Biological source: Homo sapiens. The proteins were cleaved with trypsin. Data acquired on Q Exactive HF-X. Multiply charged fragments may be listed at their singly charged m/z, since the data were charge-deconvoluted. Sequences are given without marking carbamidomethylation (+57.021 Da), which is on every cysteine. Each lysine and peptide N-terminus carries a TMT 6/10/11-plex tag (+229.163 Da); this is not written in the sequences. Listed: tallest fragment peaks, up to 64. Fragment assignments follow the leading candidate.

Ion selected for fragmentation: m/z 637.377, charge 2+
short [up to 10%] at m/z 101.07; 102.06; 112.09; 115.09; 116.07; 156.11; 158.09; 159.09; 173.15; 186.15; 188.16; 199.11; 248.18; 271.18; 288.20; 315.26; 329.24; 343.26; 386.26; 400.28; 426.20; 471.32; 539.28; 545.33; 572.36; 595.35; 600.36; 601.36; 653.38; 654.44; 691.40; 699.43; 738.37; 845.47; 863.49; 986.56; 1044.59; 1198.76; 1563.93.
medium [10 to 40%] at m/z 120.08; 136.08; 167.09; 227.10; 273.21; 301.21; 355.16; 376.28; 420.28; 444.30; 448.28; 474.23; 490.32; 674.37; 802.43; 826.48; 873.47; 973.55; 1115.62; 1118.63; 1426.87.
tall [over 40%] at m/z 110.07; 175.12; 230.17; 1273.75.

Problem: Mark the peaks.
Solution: immonium Q (101.07) | immonium E (102.06) | immonium R-NH3 (112.09) | immonium F (120.08) | y1-NH3 (158.09) | y1 (175.12) | whole tag (230.17) | y2-NH3 (271.18) | a1 (273.21) | y2 (288.20) | b1 (301.21) | PEQ internal (355.16) | a2 (420.28) | PEQA internal (426.20) | b2 (448.28) | PEQAL internal (539.28) | b3 (545.33) | b4 (674.37) | b5 (802.43) | y7 (826.48) | a6 (845.47) | b6 (873.47) | y8 (973.55) | b7 (986.56) | p (1273.75)

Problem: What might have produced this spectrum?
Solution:
- AFPEQALLR 0.99

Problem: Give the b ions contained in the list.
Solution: b1, b2, b3, b4, b5, b6 and b7.

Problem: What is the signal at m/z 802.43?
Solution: The ion b5 gives the peak at m/z 802.43; it corresponds to the first 5 residues (AFPEQ), charge 1+.

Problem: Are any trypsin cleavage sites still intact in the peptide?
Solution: Zero.